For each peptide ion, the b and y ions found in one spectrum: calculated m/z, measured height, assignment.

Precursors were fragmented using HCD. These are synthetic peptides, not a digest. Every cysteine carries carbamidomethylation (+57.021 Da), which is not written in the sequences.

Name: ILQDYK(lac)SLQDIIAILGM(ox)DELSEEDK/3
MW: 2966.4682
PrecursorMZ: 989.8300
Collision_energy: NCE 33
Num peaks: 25
147.113 33 y1
227.175 30 b2
262.140 45 y2
304.132 16 y5^2
355.234 16 b3
425.195 89 y7^2
470.261 25 b4
520.225 57 y4
556.227 8 y9^2
607.257 77 y5
633.324 21 b5
638.825 17 b10^2
641.279 9 y11^2
720.341 48 y6
833.440 52 b6
849.384 25 y7
920.472 19 b7
964.411 27 y8
1111.446 13 y9
1168.467 100 y10
1276.642 78 b10
1281.552 37 y11
1389.726 20 b11
1394.635 19 y12
1465.673 19 y13

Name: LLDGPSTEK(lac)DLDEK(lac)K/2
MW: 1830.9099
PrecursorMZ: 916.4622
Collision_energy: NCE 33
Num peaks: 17
147.113 50 y1
227.175 33 b2
342.202 20 b3
347.229 76 y2
476.271 43 y3
591.298 53 y4
704.383 49 y5
717.354 67 y11^2
745.865 19 y12^2
819.409 74 y6
1019.526 75 y7
1148.568 74 y8
1249.616 100 y9
1336.648 47 y10
1433.701 70 y11
1490.722 40 y12
1605.749 78 y13

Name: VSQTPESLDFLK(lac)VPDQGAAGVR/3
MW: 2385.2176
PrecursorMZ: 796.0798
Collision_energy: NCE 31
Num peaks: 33
175.119 11 y1
187.108 4 b2
274.187 1 y2
315.166 7 b3
329.685 1 y7^2
331.209 4 y3
402.246 2 y4
416.214 11 b4
435.725 23 y9^2
473.283 3 y5
485.259 4 y10^2
530.305 8 y6
585.317 1 y11^2
658.363 23 y7
709.364 1 b12^2
773.390 6 y8
829.449 1 y15^2
842.425 3 b8
870.443 100 y9
957.452 1 b9
969.511 19 y10
986.013 1 y18^2
1028.515 1 b19^2
1036.537 1 y19^2
1104.521 6 b10
1106.560 1 b21^2
1169.627 5 y11
1217.605 6 b11
1282.711 1 y12
1417.721 1 b12
1429.780 1 y13
1516.789 1 b13
1744.923 1 y16

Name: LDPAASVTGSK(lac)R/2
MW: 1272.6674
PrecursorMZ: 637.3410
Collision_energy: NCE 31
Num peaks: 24
229.118 9 b2
326.171 5 b3
360.206 1 y6^2
375.235 4 y2
397.208 4 b4
403.722 1 y7^2
462.267 5 y3
468.245 12 b5
474.759 1 y9^2
519.289 32 y4
523.285 100 y10^2
550.285 1 b11^2
555.277 7 b6
580.799 1 y11^2
620.336 67 y5
654.346 2 b7
719.405 32 y6
755.393 1 b8
806.437 68 y7
812.415 1 b9
877.474 49 y8
948.511 19 y9
1045.564 23 y10
1160.591 4 y11

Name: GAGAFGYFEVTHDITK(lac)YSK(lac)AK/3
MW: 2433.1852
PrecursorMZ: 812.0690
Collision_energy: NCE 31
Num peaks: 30
129.066 39 b2
147.113 29 y1
186.087 100 b3
218.150 26 y2
257.124 53 b4
404.193 12 b5
418.266 12 y3
461.214 2 b6
485.266 5 y7^2
505.298 31 y4
667.851 4 y10^2
668.361 28 y5
718.375 14 y11^2
767.909 12 y12^2
832.430 21 y13^2
868.477 10 y6
905.965 48 y14^2
969.525 16 y7
987.496 13 y15^2
1016.007 51 y16^2
1082.609 5 y8
1089.541 54 y17^2
1125.060 7 y18^2
1153.571 25 y19^2
1197.636 14 y9
1237.564 3 b12
1334.695 15 y10
1435.743 26 y11
1534.811 5 y12
1663.854 1 y13

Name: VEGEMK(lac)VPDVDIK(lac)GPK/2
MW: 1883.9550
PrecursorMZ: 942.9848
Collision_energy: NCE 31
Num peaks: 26
147.113 3 y1
229.118 14 b2
244.166 2 y2
286.140 7 b3
301.187 6 y3
415.182 10 b4
472.258 1 y8^2
501.303 11 y4
520.785 1 y9^2
529.247 1 b9^2
546.223 4 b5
570.319 3 y10^2
614.387 10 y5
670.377 1 y11^2
729.414 4 y6
746.339 15 b6
800.419 1 y13^2
828.483 9 y7
845.407 4 b7
869.932 1 b15^2
1040.562 100 y9
1139.631 22 y10
1339.747 10 y11
1470.787 4 y12
1584.783 1 b13
1656.851 1 y14

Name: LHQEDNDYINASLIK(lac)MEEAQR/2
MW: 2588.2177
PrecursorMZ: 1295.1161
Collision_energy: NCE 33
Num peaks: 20
175.119 28 y1
251.150 100 b2
374.215 20 y3
379.209 53 b3
503.257 13 y4
508.251 13 b4
623.278 15 b5
763.340 24 y6
852.348 15 b7
963.456 57 y7
1015.412 11 b8
1076.541 24 y8
1128.496 10 b9
1189.625 19 y9
1276.657 32 y10
1347.694 14 y11
1461.737 43 y12
1574.821 21 y13
1737.884 16 y14
1966.954 10 y16

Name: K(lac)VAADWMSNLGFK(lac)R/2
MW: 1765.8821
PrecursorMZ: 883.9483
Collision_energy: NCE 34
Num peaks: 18
175.119 22 y1
300.192 35 b2
371.229 42 b3
375.235 7 y2
442.266 5 b4
522.303 4 y3
557.293 6 b5
579.325 24 y4
692.409 10 y5
806.452 13 y6
874.413 6 b7
893.484 53 y7
1024.524 47 y8
1210.604 71 y9
1325.631 46 y10
1396.668 44 y11
1467.705 100 y12
1566.773 8 y13

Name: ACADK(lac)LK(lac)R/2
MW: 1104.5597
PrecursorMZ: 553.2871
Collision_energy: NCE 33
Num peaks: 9
175.119 21 y1
344.721 1 y4^2
375.235 14 y2
402.235 2 y5^2
437.753 1 y6^2
488.319 19 y3
688.435 26 y4
803.462 47 y5
874.499 100 y6